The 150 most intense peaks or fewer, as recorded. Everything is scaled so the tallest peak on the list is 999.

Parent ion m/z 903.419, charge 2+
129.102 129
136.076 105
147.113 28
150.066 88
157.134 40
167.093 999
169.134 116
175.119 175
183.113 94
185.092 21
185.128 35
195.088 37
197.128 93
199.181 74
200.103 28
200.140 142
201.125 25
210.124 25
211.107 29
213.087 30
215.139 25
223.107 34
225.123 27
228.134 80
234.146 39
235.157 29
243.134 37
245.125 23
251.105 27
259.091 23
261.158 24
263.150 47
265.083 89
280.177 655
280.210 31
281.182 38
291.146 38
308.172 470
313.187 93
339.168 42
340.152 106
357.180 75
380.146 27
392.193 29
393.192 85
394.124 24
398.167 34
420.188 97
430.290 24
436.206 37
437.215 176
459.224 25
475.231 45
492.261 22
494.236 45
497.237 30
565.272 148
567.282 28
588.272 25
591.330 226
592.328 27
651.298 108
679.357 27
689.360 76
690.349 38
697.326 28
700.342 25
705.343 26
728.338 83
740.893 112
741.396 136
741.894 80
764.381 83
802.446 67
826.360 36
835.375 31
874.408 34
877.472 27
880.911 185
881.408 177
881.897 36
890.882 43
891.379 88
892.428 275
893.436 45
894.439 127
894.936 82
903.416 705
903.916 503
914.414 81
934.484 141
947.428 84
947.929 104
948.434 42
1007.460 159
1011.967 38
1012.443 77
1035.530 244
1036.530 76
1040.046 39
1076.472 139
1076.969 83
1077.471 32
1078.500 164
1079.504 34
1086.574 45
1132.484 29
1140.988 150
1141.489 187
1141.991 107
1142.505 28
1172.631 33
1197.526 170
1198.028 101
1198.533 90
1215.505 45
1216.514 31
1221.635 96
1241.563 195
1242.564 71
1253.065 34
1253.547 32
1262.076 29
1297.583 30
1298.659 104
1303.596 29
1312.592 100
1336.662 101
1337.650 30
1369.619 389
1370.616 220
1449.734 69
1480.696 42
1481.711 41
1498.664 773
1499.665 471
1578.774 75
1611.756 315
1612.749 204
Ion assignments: y1 = 175.119; y3 = 393.192; y4 = 492.261; y5 = 591.330; y7 = 892.428; y8 = 1007.460; y9 = 1078.500; y10 = 1241.563; y11 = 1312.592; y12 = 1369.619; y13 = 1498.664; y14 = 1611.756; b1 = 195.088; b2 = 308.172; b3 = 437.215; b4 = 494.236; b5 = 565.272; b6 = 728.338; b8 = 914.414; b10 = 1215.505; y2-NH3 = 245.125; y4-NH3 = 475.231; a1 = 167.093; a2 = 280.177; a6 = 700.342; p++ = 903.416; int(LE-CO) = 215.139; int(LE-H2O) = 225.123; int(LE) = 243.134; immonium Y = 136.076; a2 isotope = 281.182; y5 isotope = 592.328; y7 isotope = 893.436; p++ isotope = 903.916; y9 isotope = 1079.504; b10 isotope = 1216.514; y10 isotope = 1242.564; y12 isotope = 1370.616; y13 isotope = 1499.665; y14 isotope = 1612.749
Candidate peptides:
- (cam)-HLEGAYADWDVVMSR: 0.75
- H(cam)LEGAYADWDVVMSR: 0.15
Taxon: Homo sapiens | Neutral mass: 1804.823 Da

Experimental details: The sample was prepared from Homo sapiens. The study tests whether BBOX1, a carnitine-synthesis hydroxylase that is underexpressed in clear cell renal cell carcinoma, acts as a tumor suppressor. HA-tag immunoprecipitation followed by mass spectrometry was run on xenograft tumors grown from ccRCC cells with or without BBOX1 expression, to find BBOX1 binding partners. Conditions of this sample: material: cell-derived xenograft tumor; extract: HA-agarose immunoprecipitate, tryptic digest. Digestion was done with trypsin. Peptides were fragmented with HCD and the spectra were recorded on Q Exactive HF.